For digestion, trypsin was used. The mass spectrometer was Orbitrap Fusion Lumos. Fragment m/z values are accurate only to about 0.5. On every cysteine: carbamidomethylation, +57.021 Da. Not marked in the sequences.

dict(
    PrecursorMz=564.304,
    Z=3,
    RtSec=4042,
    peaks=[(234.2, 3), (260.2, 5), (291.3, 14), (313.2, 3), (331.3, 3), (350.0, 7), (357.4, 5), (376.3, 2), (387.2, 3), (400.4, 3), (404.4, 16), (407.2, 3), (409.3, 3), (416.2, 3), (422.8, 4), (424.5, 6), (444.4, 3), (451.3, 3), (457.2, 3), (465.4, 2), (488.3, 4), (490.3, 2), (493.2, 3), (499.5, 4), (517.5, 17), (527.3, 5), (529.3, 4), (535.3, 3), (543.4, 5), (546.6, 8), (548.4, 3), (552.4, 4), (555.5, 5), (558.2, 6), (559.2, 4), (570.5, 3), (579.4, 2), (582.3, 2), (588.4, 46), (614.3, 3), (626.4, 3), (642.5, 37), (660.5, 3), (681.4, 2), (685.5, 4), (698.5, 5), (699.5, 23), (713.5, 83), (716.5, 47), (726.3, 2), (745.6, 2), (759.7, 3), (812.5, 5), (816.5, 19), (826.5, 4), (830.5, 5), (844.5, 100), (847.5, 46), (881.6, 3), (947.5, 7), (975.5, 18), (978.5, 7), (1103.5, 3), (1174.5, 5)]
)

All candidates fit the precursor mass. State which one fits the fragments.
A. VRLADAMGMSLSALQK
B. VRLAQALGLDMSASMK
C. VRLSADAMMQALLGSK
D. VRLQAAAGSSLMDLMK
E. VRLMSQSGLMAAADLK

Select C (VRLSADAMMQALLGSK). Ion matches (b and y): 5 for A, 2 for B, 21 for C, 0 for D and 9 for E.

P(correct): 99%
Peaks accounted for: 234.2 y2, 291.3 y3, 404.4 y4, 517.5 y5, 588.4 y6, 716.5 y7, 847.5 y8, 424.5 y8^2, 978.5 y9, 527.3 b5, 642.5 b6, 713.5 b7, 844.5 b8, 422.8 b8^2, 975.5 b9, 488.3 b9^2, 1103.5 b10, 552.4 b10^2, 1174.5 b11, 570.5 y6-H2O, 698.5 y7-H2O, 699.5 y7-NH3, 816.5 a8